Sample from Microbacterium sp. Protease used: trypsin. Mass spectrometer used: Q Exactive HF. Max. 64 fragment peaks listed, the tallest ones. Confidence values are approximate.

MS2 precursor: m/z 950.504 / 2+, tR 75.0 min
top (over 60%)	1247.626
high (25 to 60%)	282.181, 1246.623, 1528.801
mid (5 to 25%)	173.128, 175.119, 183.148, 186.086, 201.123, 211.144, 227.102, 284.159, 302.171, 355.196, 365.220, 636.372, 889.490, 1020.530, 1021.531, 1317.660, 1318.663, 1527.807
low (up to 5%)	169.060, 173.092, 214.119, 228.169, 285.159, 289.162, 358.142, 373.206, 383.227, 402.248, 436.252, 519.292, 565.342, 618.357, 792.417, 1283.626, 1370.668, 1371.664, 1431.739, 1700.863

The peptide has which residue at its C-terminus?
R, arginine.

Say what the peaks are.
  173.092 int(TA)
  173.128 a2
  175.119 y1
  183.148 int(PL-CO)
  201.123 b2
  211.144 int(PL)
  227.102 int(PE)
  282.181 int(APL)
  284.159 b3-H2O
  302.171 b3
  355.196 b4-H2O
  358.142 int(PEM)
  373.206 b4
  383.227 int(TAPL)
  402.248 y3
  636.372 b7-H2O
  889.490 y8
  1020.530 y9
  1021.531 y9 M+1
  1246.623 y11
  1317.660 y12
  1527.807 y14

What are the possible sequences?
TVTAPLAPEMPVAGYQVR
Estimated confidence: 99%
Not ruled out: nothing close

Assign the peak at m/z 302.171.
That peak, m/z 302.171, is b3: the first 3 residues (TVT), charge 1+.